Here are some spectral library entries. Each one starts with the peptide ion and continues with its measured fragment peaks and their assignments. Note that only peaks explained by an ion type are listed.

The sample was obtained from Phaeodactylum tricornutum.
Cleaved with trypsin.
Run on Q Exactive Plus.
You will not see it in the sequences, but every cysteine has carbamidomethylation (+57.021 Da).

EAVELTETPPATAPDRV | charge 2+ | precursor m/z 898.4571
(923.493, 1000) (y9)
(1254.633, 461) (y12)
(1024.541, 403) (y10)
(1153.581, 239) (y11)
(201.086, 220) (b2)
(826.440, 174) (y8)
(300.154, 173) (b3)
(229.117, 164) (VE internal)
(486.266, 149) (y4)
(1367.708, 143) (y13)
(274.186, 135) (y2)
(143.117, 113) (AV-28 internal)
(429.199, 109) (b4)
(282.144, 103) (b3-18)
(171.112, 60) (AV internal)
(411.184, 52) (b4-18)
(462.251, 52) (y9^2)
(1135.560, 51) (y11-18)
(213.086, 50) (PD internal)
(557.302, 49) (y5)
(1496.775, 41) (y14)
(173.092, 41) (a2)
Certainty: 0.99

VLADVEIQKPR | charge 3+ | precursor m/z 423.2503
(272.171, 1000) (y2)
(185.164, 892) (a2)
(770.448, 601) (y6)
(641.407, 565) (y5)
(528.326, 512) (y4)
(175.118, 414) (y1)
(213.159, 215) (b2)
(435.262, 207) (y7^2)
(400.267, 206) (y3)
(102.055, 203) (E immonium)
(492.775, 181) (y8^2)
(286.138, 179) (ADV internal)
(300.154, 159) (LAD internal)
(869.524, 153) (y7)
(415.181, 150) (ADVE internal)
(984.544, 136) (y8)
(376.723, 129) (y6-18^2)
(101.071, 124) (Q immonium)
(385.728, 109) (y6^2)
(321.208, 88) (y5^2)
(344.144, 87) (DVE internal)
(255.144, 81) (y2-17)
Certainty: 0.99

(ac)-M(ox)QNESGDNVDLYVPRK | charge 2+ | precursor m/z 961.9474
(400.266, 1000) (y3)
(1362.688, 438) (y12)
(775.477, 415) (y6)
(190.053, 374) (b1)
(499.336, 336) (y4)
(890.507, 317) (y7)
(1275.661, 312) (y11)
(1103.624, 267) (y9)
(662.397, 257) (y5)
(561.195, 236) (b4)
(243.106, 208) (QN internal)
(372.150, 172) (QNE internal)
(1491.744, 155) (y13)
(1605.785, 124) (y14)
(858.914, 75) (y15-17^2)
(226.081, 71) (NE-18 internal)
(1218.660, 65) (y10)
(858.410, 56) (y15-18^2)
(244.091, 50) (NE internal)
(254.112, 50) (b2-64)
(147.112, 42) (y1)
(382.256, 40) (y3-18)
(432.154, 40) (b3)
(1033.399, 38) (b9)
(354.138, 38) (QNE-18 internal)
(318.110, 37) (b2)
(136.075, 37) (Y immonium)
(383.237, 37) (y3-17)
(368.155, 37) (b3-64)
(254.159, 35) (PR internal)
(497.200, 34) (b4-64)
Certainty: 0.99